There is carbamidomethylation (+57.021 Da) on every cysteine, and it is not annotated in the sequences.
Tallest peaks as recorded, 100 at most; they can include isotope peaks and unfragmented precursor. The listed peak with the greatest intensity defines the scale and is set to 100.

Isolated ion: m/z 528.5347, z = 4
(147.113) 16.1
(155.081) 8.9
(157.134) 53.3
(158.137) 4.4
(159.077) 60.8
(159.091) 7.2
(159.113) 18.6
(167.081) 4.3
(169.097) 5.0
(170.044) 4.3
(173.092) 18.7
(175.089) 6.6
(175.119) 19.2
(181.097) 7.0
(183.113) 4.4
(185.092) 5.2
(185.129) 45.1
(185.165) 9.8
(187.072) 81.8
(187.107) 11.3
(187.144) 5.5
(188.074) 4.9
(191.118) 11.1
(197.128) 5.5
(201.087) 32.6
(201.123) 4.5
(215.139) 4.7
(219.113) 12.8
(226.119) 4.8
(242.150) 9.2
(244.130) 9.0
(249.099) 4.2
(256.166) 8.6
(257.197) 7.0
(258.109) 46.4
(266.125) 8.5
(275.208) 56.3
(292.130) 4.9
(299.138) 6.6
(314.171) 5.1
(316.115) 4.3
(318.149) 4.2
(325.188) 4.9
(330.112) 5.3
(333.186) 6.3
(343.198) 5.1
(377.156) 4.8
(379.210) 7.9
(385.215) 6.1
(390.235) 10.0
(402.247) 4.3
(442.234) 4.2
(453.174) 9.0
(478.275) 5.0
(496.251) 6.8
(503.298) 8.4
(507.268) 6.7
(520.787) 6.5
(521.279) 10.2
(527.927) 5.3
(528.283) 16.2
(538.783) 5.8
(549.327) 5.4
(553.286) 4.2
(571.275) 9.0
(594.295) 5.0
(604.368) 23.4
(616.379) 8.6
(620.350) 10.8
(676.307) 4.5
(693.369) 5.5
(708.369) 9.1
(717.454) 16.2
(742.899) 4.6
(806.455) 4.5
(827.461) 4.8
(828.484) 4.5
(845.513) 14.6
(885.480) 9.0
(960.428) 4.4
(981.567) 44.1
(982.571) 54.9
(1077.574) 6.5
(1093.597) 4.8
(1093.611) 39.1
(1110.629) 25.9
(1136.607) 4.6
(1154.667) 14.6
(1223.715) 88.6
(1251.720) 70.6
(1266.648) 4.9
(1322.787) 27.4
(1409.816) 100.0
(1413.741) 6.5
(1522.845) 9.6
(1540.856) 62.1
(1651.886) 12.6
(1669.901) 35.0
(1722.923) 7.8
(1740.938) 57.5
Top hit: GEALAEMSVLQHQILTDKK (confidence 50%); else GEALAEMSVLQHQLLTDKK (confidence 50%)
Leucine and isoleucine cannot be told apart here.
Precursor neutral mass: 2110.110 Da
Ions assigned (first sequence):
y12 1409.82
y10 1223.72
b2 187.07
y13 1540.86
a2 159.08
y15 1740.94
y2 275.21
y8 982.57
int AL-CO 157.13
b3 258.11
int AL 185.13
y14 1669.90
int EA 201.09
y11 1322.79
y9 1110.63
y5 604.37
int EA-CO 173.09
y6 717.45
y1 147.11
y7 845.51
y14-H2O 1651.89
y3-NH3++ 187.11
y3 390.24
y13-H2O 1522.85
int LQ 242.15
int DK 244.13
b6 571.28
int ALA 256.17
int QH 266.13
int LQH 379.21
y15-H2O 1722.92
y2-H2O 257.20
int LQHQ 507.27
int LT-H2O 197.13
int LT-CO 187.14
int EAL 314.17
b2 isotope 188.07
y9-NH3 1093.60
int LT 215.14
y7-NH3 828.48
int AL-CO isotope 158.14
int MSV 318.15
b5 442.23

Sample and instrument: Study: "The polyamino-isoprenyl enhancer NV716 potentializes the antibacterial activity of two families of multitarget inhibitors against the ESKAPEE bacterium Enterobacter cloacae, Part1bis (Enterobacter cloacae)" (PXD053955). Organism(s): Enterobacter cloacae. Digestion was done with trypsin. MS instrument: Q Exactive Plus. Note that fragments of known charge are reported as if singly charged.